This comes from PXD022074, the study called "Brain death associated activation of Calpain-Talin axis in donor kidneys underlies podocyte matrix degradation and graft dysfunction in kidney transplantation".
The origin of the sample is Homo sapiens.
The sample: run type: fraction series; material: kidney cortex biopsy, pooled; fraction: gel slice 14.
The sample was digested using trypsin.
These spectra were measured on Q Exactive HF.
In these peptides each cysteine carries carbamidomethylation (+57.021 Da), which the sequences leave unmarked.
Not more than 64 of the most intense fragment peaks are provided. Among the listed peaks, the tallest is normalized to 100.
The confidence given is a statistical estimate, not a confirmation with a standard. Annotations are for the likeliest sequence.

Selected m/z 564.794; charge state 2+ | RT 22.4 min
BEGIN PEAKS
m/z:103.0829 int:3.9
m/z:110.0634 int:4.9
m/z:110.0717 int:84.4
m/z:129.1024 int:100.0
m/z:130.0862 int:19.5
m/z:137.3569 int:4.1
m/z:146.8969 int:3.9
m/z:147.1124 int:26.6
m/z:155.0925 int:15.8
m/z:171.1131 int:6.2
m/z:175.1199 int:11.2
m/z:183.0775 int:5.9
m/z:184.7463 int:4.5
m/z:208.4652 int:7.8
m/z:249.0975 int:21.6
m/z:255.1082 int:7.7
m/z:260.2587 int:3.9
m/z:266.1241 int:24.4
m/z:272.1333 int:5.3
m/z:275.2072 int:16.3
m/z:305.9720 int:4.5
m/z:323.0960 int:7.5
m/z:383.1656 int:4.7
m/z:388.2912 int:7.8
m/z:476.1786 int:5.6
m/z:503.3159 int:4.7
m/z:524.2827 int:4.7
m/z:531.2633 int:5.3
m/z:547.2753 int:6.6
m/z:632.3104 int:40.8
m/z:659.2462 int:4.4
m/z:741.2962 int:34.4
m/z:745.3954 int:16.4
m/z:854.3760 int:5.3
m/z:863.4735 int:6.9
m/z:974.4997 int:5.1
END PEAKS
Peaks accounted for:
ion	m/z
y1 +K	147.1124
y2 +K	275.2072
y3 +L	388.2912
y4 +D	503.3159
b2 +HQ	266.1241
b6	741.2962
b7 +L	854.3760
y1-H2O	129.1024
y1-NH3	130.0862
y8-NH3	974.4997
b2-NH3	249.0975
internal-CSID	476.1786
immonium H	110.0717
Peptide matches:
* HQCSIDLKK [confident, 99%]
Calculated monoisotopic mass: 1127.5757 Da
Explained intensity: 66%
Bond coverage: 5 of 8
Observed mass: 1127.573 Da
Order not shown by the fragments: H1-Q2, C3-I5